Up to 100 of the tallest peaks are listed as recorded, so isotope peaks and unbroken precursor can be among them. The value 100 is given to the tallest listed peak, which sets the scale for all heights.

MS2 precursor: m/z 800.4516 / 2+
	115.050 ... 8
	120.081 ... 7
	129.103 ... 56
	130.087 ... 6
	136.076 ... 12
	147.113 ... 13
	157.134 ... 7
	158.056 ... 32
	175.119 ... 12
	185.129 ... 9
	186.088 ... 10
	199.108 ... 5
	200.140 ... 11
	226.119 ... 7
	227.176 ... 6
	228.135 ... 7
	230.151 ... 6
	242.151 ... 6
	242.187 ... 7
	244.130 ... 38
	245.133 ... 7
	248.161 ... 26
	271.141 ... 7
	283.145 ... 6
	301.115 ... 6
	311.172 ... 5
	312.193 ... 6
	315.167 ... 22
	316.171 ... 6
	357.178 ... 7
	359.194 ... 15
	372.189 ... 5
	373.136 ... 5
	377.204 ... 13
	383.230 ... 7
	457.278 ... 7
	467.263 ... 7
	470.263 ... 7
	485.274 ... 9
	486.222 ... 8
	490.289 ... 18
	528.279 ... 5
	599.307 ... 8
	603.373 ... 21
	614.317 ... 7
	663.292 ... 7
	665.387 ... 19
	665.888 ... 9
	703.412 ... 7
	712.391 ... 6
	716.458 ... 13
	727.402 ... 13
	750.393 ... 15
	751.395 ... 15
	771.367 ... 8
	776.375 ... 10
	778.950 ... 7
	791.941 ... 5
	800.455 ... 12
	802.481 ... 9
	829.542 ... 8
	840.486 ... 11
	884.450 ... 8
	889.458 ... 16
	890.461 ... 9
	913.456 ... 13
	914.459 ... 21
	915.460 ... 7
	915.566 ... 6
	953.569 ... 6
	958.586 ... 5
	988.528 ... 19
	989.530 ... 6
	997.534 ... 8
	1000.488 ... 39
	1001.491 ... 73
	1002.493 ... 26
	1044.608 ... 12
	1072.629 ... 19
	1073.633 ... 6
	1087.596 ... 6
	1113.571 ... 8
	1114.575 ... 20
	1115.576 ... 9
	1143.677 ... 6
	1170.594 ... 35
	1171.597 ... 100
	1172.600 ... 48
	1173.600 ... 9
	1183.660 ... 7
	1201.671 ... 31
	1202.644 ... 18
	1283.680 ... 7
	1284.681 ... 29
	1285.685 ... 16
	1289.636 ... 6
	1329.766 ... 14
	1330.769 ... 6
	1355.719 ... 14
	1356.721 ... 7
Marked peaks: 129.103 is y1-H2O; 1201.671 is y10; 248.161 is y2; 603.373 is y5; 665.387 is y11²⁺; 1072.629 is y9; 490.289 is y4; 359.194 is y3-H2O; 1329.766 is y11; 377.204 is y3; 147.113 is y1; 716.458 is y6; 727.402 is b12²⁺; 800.455 is precursor²⁺; 485.274 is IKEN internal; 665.888 is y11²⁺ M+1; 486.222 is ENEI internal; 829.542 is y7; 1183.660 is y10-H2O; 357.178 is NEI internal; 470.263 is NEII internal; 1330.769 is y11 M+1; 130.087 is y1-NH3; 1073.633 is y9 M+1; 230.151 is y2-H2O; 791.941 is precursor-NH3²⁺; 372.189 is KEN internal; 373.136 is ENE internal; 958.586 is y8
Rank 1: [Acetyl]-N[Deamidated]IKENEIILLETK
Posterior probability: 90%
Mods: acetylation on the N-terminus and deamidation on N1
Matched intensity: 28%
Bond coverage: 11 of 12
Precursor neutral mass: 1598.889 Da
Residues the ladder does not order: N1-I2

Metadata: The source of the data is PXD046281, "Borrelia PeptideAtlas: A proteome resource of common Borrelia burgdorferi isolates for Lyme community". Species sampled: Borreliella burgdorferi. Sample conditions: run type: fraction series; strain: B31-5A4; extract: total proteome, high pH reversed-phase fractionation; fraction: fraction 11.